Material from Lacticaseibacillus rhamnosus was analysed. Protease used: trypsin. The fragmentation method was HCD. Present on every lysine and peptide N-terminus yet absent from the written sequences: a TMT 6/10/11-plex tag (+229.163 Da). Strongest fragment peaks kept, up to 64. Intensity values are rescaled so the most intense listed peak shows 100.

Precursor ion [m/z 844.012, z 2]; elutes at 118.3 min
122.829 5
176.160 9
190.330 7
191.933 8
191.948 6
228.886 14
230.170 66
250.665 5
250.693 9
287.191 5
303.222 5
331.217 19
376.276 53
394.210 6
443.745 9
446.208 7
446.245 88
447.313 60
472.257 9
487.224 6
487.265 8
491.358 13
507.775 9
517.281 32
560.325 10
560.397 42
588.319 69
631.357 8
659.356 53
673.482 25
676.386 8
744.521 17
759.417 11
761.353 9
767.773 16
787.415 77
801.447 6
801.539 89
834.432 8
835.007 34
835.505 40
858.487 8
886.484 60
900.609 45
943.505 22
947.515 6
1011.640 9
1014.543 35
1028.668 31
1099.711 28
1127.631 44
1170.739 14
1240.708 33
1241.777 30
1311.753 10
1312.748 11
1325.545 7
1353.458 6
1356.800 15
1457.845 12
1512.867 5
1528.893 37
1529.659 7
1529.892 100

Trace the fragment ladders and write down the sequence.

The uncharged mass of the precursor at m/z 844.012 (2+) is 1686.009 Da.

Starting from water plus a proton (19.018), the y series reads from the C-terminus:
y1 376.276: +357.258 = K(+229.16)
y2 447.313: +71.037 = A
y3 560.397: +113.084 = L/I
y4 673.482: +113.085 = L/I
y5 744.521: +71.039 = A
y6 801.539: +57.018 = G
y7 900.609: +99.070 = V
y8 1028.668: +128.059 = Q
y9 1099.711: +71.043 = A
y10 1170.739: +71.028 = A
y11 1241.777: +71.038 = A
y12 1356.800: +115.023 = D
Mass difference, last y ion to MH+: 330.22 = T with the terminal +229.16

Beginning at a proton (1.007), read the b ions from the N-terminus:
b1 331.217: +330.210 = T with the terminal +229.16
b2 446.245: +115.028 = D
b3 517.281: +71.036 = A
b4 588.319: +71.038 = A
b5 659.356: +71.037 = A
b6 787.415: +128.059 = Q
b7 886.484: +99.069 = V
b8 943.505: +57.021 = G
b9 1014.543: +71.038 = A
b10 1127.631: +113.088 = L/I
b11 1240.708: +113.077 = L/I
b12 1311.753: +71.045 = A
Step from the final b ion to the whole peptide (MH+ - H2O): 357.25 = K(+229.16)

TDAAAQVGALIAK, calculated mass 1686.008 Da, is the peptide that was matched. Note that the steps do not separate L from I.

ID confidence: 0.99
Peak labels: 230.17 [cleaved tag], 303.22 [a1+], 331.22 [b1+], 376.28 [y1+], 446.25 [b2+], 447.31 [y2+], 517.28 [b3+], 560.33 [a4+], 560.40 [y3+], 588.32 [b4+], 631.36 [a5+], 659.36 [b5+], 673.48 [y4+], 744.52 [y5+], 759.42 [a6+], 787.42 [b6+], 801.54 [y6+], 835.01 [p-H2O++], 835.51 [p-NH3++], 858.49 [a7+], 886.48 [b7+], 900.61 [y7+], 943.51 [b8+], 1011.64 [y8-NH3+], 1014.54 [b9+], 1028.67 [y8+], 1099.71 [y9+], 1127.63 [b10+], 1170.74 [y10+], 1240.71 [b11+], 1241.78 [y11+], 1311.75 [b12+], 1312.75 [b12+ iso1], 1356.80 [y12+]